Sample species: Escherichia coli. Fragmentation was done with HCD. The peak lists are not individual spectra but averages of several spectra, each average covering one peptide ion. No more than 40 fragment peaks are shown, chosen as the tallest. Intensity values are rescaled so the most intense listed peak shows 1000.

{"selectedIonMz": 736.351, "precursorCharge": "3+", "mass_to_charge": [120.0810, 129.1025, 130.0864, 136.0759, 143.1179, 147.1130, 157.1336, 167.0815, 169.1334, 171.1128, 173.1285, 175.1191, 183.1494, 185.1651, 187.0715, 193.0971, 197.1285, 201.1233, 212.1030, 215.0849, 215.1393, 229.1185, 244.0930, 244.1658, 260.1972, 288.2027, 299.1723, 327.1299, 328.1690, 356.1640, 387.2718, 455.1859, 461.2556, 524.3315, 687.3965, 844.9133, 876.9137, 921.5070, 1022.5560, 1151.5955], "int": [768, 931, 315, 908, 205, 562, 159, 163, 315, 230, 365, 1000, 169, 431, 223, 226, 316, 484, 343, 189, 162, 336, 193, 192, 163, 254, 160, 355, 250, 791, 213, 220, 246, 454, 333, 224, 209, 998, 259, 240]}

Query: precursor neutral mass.
The neutral mass is 2206.031 Da, from (m/z − 1.00728) × 3.

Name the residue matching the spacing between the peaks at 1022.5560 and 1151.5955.
Peak-to-peak difference 129.0395; matches glutamate (E), residue mass 129.0426.

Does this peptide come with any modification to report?
Yes, the peptide carries cyclised carbamidomethylation on C1 and oxidation on M9.

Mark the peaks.
175.1191 y1 +R; 288.2027 y2 +L; 387.2718 y3 +V; 524.3315 y4 +H; 687.3965 y5 +Y; 921.5070 y7 +PH; 461.2556 y7++; 1022.5560 y8 +T; 1151.5955 y9 +E; 876.9137 y14++; 356.1640 b3 +C(pyrocam)VI; 844.9133 y14-CH4SO++; 215.0849 a2; 328.1690 a3; 169.1334 internal VP-CO; 197.1285 internal VP; 212.1030 internal PN; 244.0930 internal DQ; 327.1299 internal PND; 455.1859 internal PNDQ; 136.0759 imm(Y)

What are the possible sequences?
C(pyrocam)VIVPNDQM(ox)ETPHYHVLR
Confidence: confident, 99%
Alternatives: none found

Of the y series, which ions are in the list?
y1, y2, y3, y4, y5, y7, y8, y9 and y14.

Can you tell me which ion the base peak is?
m/z 175.1191 is y1: the last residue (R), charge 1+.